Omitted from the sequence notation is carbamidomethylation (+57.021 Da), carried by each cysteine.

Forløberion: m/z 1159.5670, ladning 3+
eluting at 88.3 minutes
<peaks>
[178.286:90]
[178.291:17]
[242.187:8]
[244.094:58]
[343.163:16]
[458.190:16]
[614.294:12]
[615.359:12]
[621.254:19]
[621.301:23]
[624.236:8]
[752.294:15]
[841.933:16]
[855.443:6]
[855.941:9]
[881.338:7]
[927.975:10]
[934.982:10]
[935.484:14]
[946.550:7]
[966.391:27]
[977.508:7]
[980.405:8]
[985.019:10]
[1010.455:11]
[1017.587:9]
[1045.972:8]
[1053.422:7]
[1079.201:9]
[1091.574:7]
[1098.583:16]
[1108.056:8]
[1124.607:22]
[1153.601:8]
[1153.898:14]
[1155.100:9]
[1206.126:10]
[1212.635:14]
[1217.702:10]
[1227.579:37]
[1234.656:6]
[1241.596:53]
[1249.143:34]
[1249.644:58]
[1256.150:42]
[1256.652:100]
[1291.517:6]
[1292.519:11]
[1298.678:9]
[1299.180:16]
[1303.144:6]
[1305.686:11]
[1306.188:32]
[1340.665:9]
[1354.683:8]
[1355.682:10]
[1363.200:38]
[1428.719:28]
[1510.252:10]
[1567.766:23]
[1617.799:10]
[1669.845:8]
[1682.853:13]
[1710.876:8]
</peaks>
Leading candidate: unidentified

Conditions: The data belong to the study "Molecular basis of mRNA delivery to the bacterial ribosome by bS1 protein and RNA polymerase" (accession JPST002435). The sample under study is from Escherichia coli. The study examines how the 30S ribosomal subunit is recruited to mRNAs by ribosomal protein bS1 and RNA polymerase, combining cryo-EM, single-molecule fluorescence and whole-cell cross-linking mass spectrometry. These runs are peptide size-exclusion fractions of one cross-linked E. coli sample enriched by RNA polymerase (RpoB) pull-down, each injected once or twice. Sample details: fraction: peptide SEC fraction 5. Proteins were subjected to digestion with trypsin. Acquisition details: instrument Orbitrap Fusion Lumos, fragmentation HCD.